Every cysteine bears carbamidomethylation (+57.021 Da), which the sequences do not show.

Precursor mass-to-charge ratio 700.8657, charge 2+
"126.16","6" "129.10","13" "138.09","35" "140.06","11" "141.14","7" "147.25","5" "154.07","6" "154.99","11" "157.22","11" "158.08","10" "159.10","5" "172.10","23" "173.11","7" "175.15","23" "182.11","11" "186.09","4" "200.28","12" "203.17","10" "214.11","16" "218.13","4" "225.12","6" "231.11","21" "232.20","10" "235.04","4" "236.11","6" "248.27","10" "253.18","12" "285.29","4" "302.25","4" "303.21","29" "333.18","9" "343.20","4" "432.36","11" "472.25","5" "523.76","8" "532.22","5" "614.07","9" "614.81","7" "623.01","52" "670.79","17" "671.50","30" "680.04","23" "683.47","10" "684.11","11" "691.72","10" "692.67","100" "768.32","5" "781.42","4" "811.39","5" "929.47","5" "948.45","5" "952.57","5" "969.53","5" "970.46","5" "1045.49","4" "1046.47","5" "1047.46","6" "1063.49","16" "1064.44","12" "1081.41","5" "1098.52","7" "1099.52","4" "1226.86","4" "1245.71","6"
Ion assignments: 175.15 y_1, 303.21 y_2, 432.36 y_3, 929.47 y_7, 623.01 y_10^2+, 214.11 b_2, 343.20 b_3, 472.25 b_4, 969.53 b_8, 1098.52 b_9, 157.22 y_1-18, 285.29 y_2-18, 952.57 b_8-17, 1081.41 b_9-17, 129.10 a_1, 186.09 a_2, 614.07 b_10^2+ or y_10-18^2+, 691.72 precursor-18^2+, 1099.52 b_9 iso1
Best match: RGEELRVEEQR
ID confidence: near certain, 99%
Also possible: none
PTMs: none
Intensity explained: 29%
Backbone bonds with an ion: 7 of 10
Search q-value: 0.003
Precursor neutral mass: 1399.717 Da
Residues whose order the peaks leave open: L5-E8

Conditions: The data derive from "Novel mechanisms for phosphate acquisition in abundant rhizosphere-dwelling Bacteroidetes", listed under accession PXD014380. Species of origin: Flavobacterium sp. 316. Sample conditions: strain: DSM2064 (UW101); treatment: phosphate deplete; dose: 50 µM KH2PO4; medium: Minimal A medium with glucose. The proteins were cleaved with trypsin. MS instrument: Orbitrap Fusion ETD. Fragments were measured at unit resolution, so match them within 0.5 m/z.